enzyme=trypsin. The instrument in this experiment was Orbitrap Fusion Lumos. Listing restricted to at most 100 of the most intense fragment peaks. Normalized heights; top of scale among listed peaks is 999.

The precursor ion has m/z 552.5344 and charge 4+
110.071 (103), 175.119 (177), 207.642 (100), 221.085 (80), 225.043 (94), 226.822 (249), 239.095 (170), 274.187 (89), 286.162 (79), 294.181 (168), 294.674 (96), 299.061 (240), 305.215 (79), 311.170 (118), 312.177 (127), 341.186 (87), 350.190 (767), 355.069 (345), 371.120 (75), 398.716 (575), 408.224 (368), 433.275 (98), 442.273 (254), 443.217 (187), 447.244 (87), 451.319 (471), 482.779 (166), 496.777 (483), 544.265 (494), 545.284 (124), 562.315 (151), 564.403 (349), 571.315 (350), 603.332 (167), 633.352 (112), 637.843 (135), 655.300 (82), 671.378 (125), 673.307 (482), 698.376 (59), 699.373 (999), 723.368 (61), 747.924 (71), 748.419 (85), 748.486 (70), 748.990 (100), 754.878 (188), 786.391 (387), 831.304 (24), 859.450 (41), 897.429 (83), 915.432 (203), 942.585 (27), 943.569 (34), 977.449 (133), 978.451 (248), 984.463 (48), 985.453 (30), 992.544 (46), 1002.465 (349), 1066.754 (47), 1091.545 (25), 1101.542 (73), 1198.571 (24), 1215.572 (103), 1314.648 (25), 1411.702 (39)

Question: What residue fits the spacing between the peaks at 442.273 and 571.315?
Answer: The distance between the peaks is 129.042, which fits the residue mass of glutamate (E), 129.043.

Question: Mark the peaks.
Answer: b3 699.373 | b3^2 350.190 | b4^2 398.716 | y4 544.265 | b6^2 496.777 | y5 673.307 | y6 786.391 | int. PPVN 408.224 | b2 571.315 | y8 1002.465 | b1 442.273 | y7 915.432 | y13^2 754.878 | y3 443.217 | y1 175.119 | int. PPV 294.181 | b8^2 603.332 | b9-H2O^2 637.843 | y2 312.177 | a3 671.378 | b7-NH3^2 545.284 | int. PVN 311.170 | y10 1215.572 | Imm-H 110.071 | b5^2 447.244 | b3-H2O^2 341.186 | y7-H2O 897.429 | y5-H2O 655.300 | b2^2 286.162 | intact tag 305.215 | y9 1101.542 | y8-H2O 984.463 | b6 992.544 | y12 1411.702 | y11 1314.648

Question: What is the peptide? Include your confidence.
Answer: [TMTpro]-HEQPPVNVSELETMHR
Estimated confidence: confident, 99%
Not ruled out: none close